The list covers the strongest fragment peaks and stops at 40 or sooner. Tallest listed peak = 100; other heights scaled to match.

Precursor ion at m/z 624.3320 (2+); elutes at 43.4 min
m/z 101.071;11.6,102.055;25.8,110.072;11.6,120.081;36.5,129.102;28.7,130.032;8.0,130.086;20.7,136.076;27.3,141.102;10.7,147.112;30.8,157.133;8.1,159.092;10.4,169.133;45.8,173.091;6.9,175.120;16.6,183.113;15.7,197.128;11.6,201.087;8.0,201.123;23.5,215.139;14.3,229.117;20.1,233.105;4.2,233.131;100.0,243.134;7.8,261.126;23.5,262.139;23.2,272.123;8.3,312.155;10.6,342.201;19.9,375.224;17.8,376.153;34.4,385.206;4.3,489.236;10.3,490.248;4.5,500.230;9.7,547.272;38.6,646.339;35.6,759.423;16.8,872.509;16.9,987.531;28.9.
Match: M(ox)LDLLVGDLDK
Reliability: 0.99
PTMs: oxidation on M1 | Formula: C54H94N12O19S | Calculated mass: 1246.6479 Da | Intensity explained: 65% | Bond coverage: 9 of 10 | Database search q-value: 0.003 | From protein: Uncharacterized protein (PCOR1329_LOCUS21123, A0ABN9RK78) | Precursor neutral mass: 1246.649 Da | Cleavage: one end was not made by the enzyme | Order not shown by the fragments: M1-L2
Labelled peaks: 147.112 [y1]; 262.139 [y2]; 375.224 [y3]; 490.248 [y4]; 547.272 [y5]; 646.339 [y6]; 759.423 [y7]; 872.509 [y8]; 987.531 [y9]; 261.126 [b2]; 376.153 [b3]; 489.236 [b4]; 129.102 [y1-H2O]; 130.086 [y1-NH3]; 197.128 [b2-CH4SO]; 312.155 [b3-CH4SO]; 233.131 [a2]; 201.123 [int. LD-CO]; 229.117 [int. LD]; 272.123 [int. VGD]; 342.201 [int. LDL]; 385.206 [int. LVGD]

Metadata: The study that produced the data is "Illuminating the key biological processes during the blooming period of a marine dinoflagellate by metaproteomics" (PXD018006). Sample organism: Prorocentrum donghaiense. Recorded for this sample: material: cells (field phytoplankton); setting: coastal sea, dinoflagellate bloom area; extract: tryptic peptides, high-pH reversed-phase fraction. For digestion, trypsin was used. Which instrument and fragmentation? Q Exactive HF and HCD.